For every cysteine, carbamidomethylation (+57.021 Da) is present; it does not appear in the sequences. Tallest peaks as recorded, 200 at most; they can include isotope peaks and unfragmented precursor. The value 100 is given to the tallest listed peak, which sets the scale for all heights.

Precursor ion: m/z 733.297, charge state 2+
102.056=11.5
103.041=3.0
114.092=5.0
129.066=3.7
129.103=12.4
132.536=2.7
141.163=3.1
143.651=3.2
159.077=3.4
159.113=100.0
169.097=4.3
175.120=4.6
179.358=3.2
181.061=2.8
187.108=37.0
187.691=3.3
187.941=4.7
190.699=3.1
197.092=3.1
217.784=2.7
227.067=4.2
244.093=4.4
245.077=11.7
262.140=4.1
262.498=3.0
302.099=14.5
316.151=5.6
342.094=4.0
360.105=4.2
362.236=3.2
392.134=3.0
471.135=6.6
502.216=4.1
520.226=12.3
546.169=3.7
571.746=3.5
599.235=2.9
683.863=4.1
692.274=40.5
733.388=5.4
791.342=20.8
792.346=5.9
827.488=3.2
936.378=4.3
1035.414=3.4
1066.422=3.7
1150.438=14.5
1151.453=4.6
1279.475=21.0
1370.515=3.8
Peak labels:
mz,ion
262.140,y2
520.226,y4
692.274,y6
791.342,y7
1035.414,y9
1150.438,y10
1279.475,y11
187.108,b2
316.151,b3
129.103,y1-H2O
502.216,y4-H2O
169.097,b2-H2O
159.113,a2
227.067,internal ED-H2O
245.077,internal ED
302.099,internal GDE
342.094,internal EDD-H2O
360.105,internal EDD
102.056,E immonium
792.346,y7 isotope
Leading candidate: SVEDDEVGDEEDK (confident)
Matched intensity: 75%
Source protein: Bridge-like lipid transfer protein family member 2 (BLTP2, Q14667)
Protein positions: 2034-2046
Observed mass: 1464.579 Da
Residues the ladder does not order: S1-V2, D5-E6, G8-D9, D12-K13

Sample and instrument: The origin of the sample is Homo sapiens. Experimental condition: material: T lymphocyte nuclei; extract: TiO2 phosphopeptide enrichment; silac mix: resting vs IL-2 stimulated 5 min. Enzyme: trypsin. Peptide fragmentation: HCD.